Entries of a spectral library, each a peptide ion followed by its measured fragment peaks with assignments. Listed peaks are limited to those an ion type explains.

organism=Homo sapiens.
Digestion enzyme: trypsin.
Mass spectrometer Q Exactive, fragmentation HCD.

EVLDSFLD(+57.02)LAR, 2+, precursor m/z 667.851
(102.06 | 0.09) a1
(120.08 | 0.50) imm(F)
(157.13 | 0.05) internal LA-CO
(158.09 | 0.05) y1-NH3
(175.12 | 0.30) y1
(185.13 | 0.06) internal LA
(185.16 | 0.08) internal VL-CO
(201.12 | 1.00) a2
(203.07 | 0.05) internal DS
(211.11 | 0.14) b2-H2O
(213.16 | 0.05) internal VL
(229.12 | 0.43) b2
(246.16 | 0.08) y2
(258.14 | 0.08) internal LD(+57.02)-CO
(261.16 | 0.09) internal FL
(286.14 | 0.12) internal LD(+57.02)
(298.14 | 0.06) internal LDS-H2O
(316.15 | 0.05) internal LDS
(324.19 | 0.07) b3-H2O
(359.24 | 0.07) y3
(514.27 | 0.05) y4-NH3
(531.29 | 0.27) y4
(644.37 | 0.36) y5
(791.44 | 0.17) y6
(878.47 | 0.46) y7
(975.49 | 0.05) y8-H2O
(993.50 | 0.39) y8
(1106.59 | 0.31) y9
Match confidence: high